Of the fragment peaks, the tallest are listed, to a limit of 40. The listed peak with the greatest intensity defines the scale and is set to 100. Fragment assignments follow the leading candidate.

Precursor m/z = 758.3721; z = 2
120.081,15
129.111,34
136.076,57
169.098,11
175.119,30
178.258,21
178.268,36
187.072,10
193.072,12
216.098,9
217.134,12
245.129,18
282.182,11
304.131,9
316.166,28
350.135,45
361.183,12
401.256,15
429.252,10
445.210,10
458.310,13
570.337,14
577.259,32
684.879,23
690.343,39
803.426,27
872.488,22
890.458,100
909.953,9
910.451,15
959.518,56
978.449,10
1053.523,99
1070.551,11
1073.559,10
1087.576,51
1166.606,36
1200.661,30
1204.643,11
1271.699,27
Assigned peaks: 175.12 [y1] | 361.18 [y3] | 577.26 [y5] | 690.34 [y6] | 803.43 [y7] | 890.46 [y8] | 1053.52 [y9] | 1166.61 [y10] | 187.07 [b2] | 350.14 [b3] | 445.21 [b4-H2O] | 136.08 [imm Y]
Peptide candidates:
1. EGYLYSLLSEGER 99%
Formula: C67H102N16O24
Precursor mass error: +2.9 ppm
Matched intensity: 48%
Organism: Rhizobium etli
Precursor neutral mass: 1514.730 Da
Stretches of unproven order: E1-G2, S9-E10, G11-E12
Looks chimeric with: FPALQSGEIDVLAR (2+), giving 245.13 [b2] | 316.17 [b3] | 429.25 [b4] | 458.31 [y4] | 872.49 [y8] | 959.52 [y9] | 1087.58 [y10] | 1200.66 [y11] | 1271.70 [y12]

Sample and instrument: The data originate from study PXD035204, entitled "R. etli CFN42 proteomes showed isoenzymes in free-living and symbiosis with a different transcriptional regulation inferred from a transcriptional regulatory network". Species: Rhizobium etli CFN 42. Cleavage enzyme: trypsin. The instrument was LTQ, and the fragmentation method was HCD.